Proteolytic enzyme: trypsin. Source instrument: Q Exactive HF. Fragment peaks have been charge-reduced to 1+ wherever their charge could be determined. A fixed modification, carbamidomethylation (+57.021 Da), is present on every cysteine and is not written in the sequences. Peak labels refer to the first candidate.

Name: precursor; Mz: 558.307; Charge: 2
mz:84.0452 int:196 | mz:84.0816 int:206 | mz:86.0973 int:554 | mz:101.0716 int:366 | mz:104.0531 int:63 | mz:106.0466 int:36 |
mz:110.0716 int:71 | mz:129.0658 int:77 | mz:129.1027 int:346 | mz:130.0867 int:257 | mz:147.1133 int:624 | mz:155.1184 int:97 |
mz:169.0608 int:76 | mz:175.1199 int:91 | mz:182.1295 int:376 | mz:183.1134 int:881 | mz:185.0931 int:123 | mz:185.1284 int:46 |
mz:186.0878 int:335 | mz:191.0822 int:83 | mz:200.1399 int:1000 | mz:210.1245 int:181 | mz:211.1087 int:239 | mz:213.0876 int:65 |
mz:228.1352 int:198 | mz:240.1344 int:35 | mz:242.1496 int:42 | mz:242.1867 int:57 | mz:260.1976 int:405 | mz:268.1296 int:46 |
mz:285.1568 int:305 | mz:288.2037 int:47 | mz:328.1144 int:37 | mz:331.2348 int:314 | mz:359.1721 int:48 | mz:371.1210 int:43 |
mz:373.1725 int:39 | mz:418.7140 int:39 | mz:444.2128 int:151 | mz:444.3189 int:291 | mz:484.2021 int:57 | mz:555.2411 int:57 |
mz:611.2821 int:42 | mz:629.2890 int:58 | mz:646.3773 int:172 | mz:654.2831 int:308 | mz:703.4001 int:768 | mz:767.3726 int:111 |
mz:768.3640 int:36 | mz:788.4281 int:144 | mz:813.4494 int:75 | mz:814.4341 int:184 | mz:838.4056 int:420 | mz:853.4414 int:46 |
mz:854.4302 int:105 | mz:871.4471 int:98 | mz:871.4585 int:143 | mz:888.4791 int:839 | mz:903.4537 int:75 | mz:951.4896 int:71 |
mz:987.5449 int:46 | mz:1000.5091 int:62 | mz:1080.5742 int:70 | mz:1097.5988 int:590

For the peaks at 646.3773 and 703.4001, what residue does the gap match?
A difference of 57.0228 is observed; it matches glycine (G), residue mass 57.0215.

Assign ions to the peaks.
{"y1": 147.1133, "y2": 260.1976, "y3": 331.2348, "y4": 444.3189, "y6": 646.3773, "y7": 703.4001, "y9": 888.4791, "y10": 987.5449, "b2": 228.1352, "b3": 285.1568, "y1-H2O": 129.1027, "y1-NH3": 130.0867, "y2-H2O": 242.1867, "y8-H2O": 813.4494, "y8-NH3": 814.4341, "y9-NH3": 871.4471, "b2-H2O": 210.1245, "b2-NH3": 211.1087, "b3-NH3": 268.1296, "b7-H2O": 654.2831, "b8-H2O": 767.3726, "b9-H2O": 838.4056, "b10-H2O": 951.4896, "a1": 101.0716, "a2": 200.1399, "int(LA)": 185.1284, "int(GQ)": 186.0878, "int(GSDL)": 373.1725, "Imm-Q-NH3": 84.0452, "Imm-K-NH3": 84.0816, "Imm-L/I": 86.0973}

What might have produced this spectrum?
QVGQGSDLALK - almost certain

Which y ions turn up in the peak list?
y1, y2, y3, y4, y6, y7, y9 and y10.